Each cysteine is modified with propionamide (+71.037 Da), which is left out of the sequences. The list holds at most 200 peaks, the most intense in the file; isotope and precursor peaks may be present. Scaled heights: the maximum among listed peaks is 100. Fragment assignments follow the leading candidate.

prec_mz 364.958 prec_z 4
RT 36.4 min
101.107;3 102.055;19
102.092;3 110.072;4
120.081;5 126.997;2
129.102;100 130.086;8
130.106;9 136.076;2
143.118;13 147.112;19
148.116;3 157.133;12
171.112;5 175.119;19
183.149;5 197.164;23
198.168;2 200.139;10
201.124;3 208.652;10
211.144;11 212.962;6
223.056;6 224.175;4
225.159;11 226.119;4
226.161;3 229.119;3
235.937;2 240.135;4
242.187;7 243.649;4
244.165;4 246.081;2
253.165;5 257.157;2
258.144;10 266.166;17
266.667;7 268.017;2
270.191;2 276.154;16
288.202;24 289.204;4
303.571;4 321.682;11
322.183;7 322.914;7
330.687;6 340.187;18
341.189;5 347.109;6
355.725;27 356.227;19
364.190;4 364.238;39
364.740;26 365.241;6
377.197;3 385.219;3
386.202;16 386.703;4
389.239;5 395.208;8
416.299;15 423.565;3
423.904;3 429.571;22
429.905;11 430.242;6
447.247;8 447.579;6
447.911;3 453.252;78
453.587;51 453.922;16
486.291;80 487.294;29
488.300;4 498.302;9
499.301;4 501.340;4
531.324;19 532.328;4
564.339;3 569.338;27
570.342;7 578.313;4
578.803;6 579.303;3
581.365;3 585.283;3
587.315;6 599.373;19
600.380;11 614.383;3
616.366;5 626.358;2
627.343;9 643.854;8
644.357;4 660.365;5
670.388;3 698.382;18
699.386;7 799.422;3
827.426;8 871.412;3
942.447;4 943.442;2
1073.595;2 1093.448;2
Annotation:
ion	m/z
y1	175.119
y2	288.202
y3	416.299
y3²⁺	208.652
y4	531.324
y4²⁺	266.166
y5	660.365
y5²⁺	330.687
y6²⁺	395.208
y9²⁺	587.315
y10²⁺	643.854
y10³⁺	429.571
y11³⁺	453.252
b2	171.112
y2-H2O	270.191
y3-NH3²⁺	200.139
y4-H2O²⁺	257.157
y5-H2O²⁺	321.682
y6-H2O²⁺	386.202
y9-H2O²⁺	578.313
y9-NH3²⁺	578.803
a2	143.118
int RLD	385.219
int LRLD	498.302
imm K	101.107
imm E	102.055
y4²⁺ isotope	266.667
y2 isotope	289.204
y5-H2O²⁺ isotope	322.183
y6-H2O²⁺ isotope	386.703
y10³⁺ isotope	429.905
y10³⁺ 2nd isotope	430.242
y11³⁺ isotope	453.587
y11³⁺ 2nd isotope	453.922
int LRLD isotope	499.301
y4 isotope	532.328
y9-NH3²⁺ isotope	579.303
y10²⁺ isotope	644.357
What it could be: {"VALRLDEEDKLR": "99%"}
Chemical formula: C62H109N19O21
Explained intensity: 38%
Bonds covered: 9 of 11
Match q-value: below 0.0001
From protein: Kynureninase (KYNU, A0A3Q1MGN6)
Residues: 61-72

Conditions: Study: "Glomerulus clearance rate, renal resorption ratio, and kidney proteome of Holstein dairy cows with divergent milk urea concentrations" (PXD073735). The sample is from Bos taurus. Sample conditions: strain: German Holstein; material: kidney cortex and medulla; medium: total mixed ration, 15% crude protein. The peptides result from digestion with trypsin. Spectra from Q Exactive HF.